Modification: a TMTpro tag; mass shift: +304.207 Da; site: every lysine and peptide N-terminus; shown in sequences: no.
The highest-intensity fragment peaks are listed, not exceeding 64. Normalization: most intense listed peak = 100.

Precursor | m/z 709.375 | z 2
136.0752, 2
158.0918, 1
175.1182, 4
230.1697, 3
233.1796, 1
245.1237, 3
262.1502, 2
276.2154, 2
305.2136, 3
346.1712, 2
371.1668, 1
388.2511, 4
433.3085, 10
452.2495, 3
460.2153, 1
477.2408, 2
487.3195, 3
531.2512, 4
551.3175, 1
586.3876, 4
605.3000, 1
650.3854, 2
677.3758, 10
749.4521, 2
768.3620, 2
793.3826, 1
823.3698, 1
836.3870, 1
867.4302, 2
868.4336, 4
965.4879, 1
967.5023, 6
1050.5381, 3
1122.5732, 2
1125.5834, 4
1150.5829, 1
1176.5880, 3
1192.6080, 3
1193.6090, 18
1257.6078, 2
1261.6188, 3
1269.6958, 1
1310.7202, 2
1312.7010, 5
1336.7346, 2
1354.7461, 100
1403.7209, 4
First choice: M[+15.9949]VVYQGGTSR
Estimated confidence: probable
PTMs: oxidation on M1
Chemical formula: C54[13C]7H101N15[15N]2O19S
Theoretical neutral mass: 1416.7356 Da
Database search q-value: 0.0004
Source protein: Villin-1 (Vil1, Q62468)
Position in protein: 496-505
Organism: Mus musculus
Neutral mass: 1416.735 Da
Residues whose order the peaks leave open: G6-T8
Annotated peaks: 136.0752 Imm-Y; 158.0918 y1-NH3; 175.1182 y1; 245.1237 y2-NH3; 262.1502 y2; 305.2136 tag ion; 346.1712 y3-NH3; 452.2495 b1; 460.2153 y5-NH3; 477.2408 y5; 487.3195 b2-CH4SO; 551.3175 b2; 586.3876 b3-CH4SO; 605.3000 y6; 650.3854 b3; 677.3758 precursor-CH4SO++; 749.4521 b4-CH4SO; 768.3620 y7; 867.4302 y8

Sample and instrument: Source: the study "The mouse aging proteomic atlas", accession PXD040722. Material from Mus musculus was analysed. Conditions of this sample: strain: C57BL/6J; genotype: wild type; mixed in run: ages 6, 15, 24 and 30 months. The protease used was trypsin. The instrument used was Orbitrap Fusion Lumos.